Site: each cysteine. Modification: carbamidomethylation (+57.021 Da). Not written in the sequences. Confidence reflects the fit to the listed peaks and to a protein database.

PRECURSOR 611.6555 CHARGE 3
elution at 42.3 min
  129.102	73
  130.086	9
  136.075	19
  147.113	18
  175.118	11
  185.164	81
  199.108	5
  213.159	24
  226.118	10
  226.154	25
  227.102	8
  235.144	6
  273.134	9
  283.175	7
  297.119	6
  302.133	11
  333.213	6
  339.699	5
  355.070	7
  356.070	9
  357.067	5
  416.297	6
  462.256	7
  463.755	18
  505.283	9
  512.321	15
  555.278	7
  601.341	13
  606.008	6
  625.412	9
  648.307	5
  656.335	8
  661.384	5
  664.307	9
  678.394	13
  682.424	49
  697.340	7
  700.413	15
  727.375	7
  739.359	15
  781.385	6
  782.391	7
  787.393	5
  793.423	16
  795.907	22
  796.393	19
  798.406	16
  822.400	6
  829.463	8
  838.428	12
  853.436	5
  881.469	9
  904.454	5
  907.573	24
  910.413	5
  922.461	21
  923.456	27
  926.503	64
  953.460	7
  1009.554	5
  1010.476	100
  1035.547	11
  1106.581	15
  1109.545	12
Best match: KNPTNTAALEDFDRIK
Conf.: 0.99
Modified residues: none
Chemical formula: C79H129N23O27
Mass error: +1.0 ppm
Explained intensity: 26%
Bond coverage: 9 of 15
From protein: cAMP-dependent protein kinase (A0A7M6UG35)
Measured neutral mass: 1831.945 Da
Labelled peaks: y1-H2O+ 129.102, y1-NH3+ 130.086, y1+ 147.113, b2-NH3+ 226.118, y5++ 339.699, y3+ 416.297, b6+ 656.335, y5+ 678.394, b7+ 727.375, b8-NH3+ 781.385, y6+ 793.423, y14++ 795.907, b8+ 798.406, y7-H2O+ 904.454, y7+ 922.461, y8+ 1035.547, y9+ 1106.581
Likely interfering peptide: LVGDVNYESVK/2 at m/z 611.82, with b2+ 213.159, y3+ 333.213, y4+ 462.256, y6+ 739.359, y7+ 838.428, y8+ 953.460, y9+ 1010.476, y10+ 1109.545

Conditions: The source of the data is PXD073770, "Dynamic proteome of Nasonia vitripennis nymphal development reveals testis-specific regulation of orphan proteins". This sample is of Nasonia vitripennis origin. Proteins were digested with trypsin. The peptides were measured on Q Exactive HF.